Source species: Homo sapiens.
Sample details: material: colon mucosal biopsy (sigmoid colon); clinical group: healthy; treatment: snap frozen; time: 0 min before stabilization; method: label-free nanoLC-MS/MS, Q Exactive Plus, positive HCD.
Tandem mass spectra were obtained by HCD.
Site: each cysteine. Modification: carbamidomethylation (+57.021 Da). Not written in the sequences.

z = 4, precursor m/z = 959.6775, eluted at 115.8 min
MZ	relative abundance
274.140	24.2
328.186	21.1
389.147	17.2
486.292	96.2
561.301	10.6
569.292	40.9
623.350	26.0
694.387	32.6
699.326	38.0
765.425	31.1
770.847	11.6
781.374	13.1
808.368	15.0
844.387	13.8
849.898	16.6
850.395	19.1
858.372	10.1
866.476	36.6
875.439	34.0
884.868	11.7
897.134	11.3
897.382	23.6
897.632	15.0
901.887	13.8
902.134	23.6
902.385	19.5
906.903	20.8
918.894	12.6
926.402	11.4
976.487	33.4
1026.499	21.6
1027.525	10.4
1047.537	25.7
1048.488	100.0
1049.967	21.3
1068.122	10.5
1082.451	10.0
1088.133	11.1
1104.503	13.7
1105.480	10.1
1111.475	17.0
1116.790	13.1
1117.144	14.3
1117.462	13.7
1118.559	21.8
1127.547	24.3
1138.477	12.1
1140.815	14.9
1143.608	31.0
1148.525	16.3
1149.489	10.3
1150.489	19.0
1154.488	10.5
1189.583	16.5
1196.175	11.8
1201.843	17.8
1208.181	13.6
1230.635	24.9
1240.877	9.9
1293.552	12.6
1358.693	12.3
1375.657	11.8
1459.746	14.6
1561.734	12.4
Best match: LCGCYSVSSVLPGCAQ(+0.98)PWNHGETFTCTAAHPELK [0.85]
Modifications: deamidation on Q16
Chemical formula: C165H247N45O53S4
Explained intensity: 42%
Bond coverage: 12 of 33
Precursor neutral mass: 3834.681 Da
Fragment ions: 274.14 -> int. SVS | 486.29 -> y(4)+ | 623.35 -> y(5)+ | 694.39 -> y(6)+ | 699.33 -> y(18)+++ | 765.43 -> y(7)+ | 781.37 -> y(14)++ | 849.90 -> y(15)++ | 850.40 -> y(15)++ M+1 | 866.48 -> y(8)+ | 1026.50 -> y(9)+ | 1048.49 -> y(18)++ | 1104.50 -> y(19)-NH3++ | 1117.46 -> b(30)+++ | 1127.55 -> y(10)+ | 1148.53 -> y(20)++ | 1375.66 -> y(12)+ | 1561.73 -> y(14)+